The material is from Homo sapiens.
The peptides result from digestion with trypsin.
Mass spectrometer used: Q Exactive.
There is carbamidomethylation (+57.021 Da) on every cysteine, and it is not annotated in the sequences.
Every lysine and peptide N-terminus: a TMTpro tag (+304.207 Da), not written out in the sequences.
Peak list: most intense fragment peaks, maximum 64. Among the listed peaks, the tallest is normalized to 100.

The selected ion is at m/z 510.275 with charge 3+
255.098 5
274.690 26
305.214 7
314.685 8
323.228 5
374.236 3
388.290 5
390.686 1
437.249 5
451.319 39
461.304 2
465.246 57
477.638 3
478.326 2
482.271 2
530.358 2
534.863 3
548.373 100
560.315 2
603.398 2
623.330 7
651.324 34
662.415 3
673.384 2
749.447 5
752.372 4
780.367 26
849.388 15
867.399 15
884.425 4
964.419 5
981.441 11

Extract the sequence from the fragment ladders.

Neutral mass 1527.803 Da (precursor m/z 510.275, 3+).

y series, read from the C-terminus, beginning at water plus a proton (19.018):
y1 451.319: +432.301 = K(+304.21)
y2 548.373: +97.054 = P
y3 662.415: +114.042 = N
y4 749.447: +87.032 = S
Remaining mass between the last y ion and MH+: 779.36 = a stretch that the mass alone does not identify

b series, reading in from the N-terminus, initial value a proton (1.007):
b1 465.246: +464.239 = C(+57.02) with the terminal +304.21
b2 651.324: +186.078 = W
b3 780.367: +129.043 = E
b4 867.399: +87.032 = S
b5 981.441: +114.042 = N
Going from the last b ion to the whole peptide (MH+ minus water): 529.36 = maybe K(+304.21) + P; order not shown

With a calculated mass of 1527.800 Da, CWESNPK is the matched peptide.

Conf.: almost certain
Peak labels: [(274.690, "y2^2+"), (305.214, "tag ion"), (437.249, "a1"), (451.319, "y1"), (465.246, "b1"), (530.358, "y2-H2O"), (548.373, "y2"), (623.330, "a2"), (651.324, "b2"), (662.415, "y3"), (749.447, "y4"), (752.372, "a3"), (780.367, "b3"), (849.388, "b4-H2O"), (867.399, "b4"), (964.419, "b5-NH3"), (981.441, "b5")]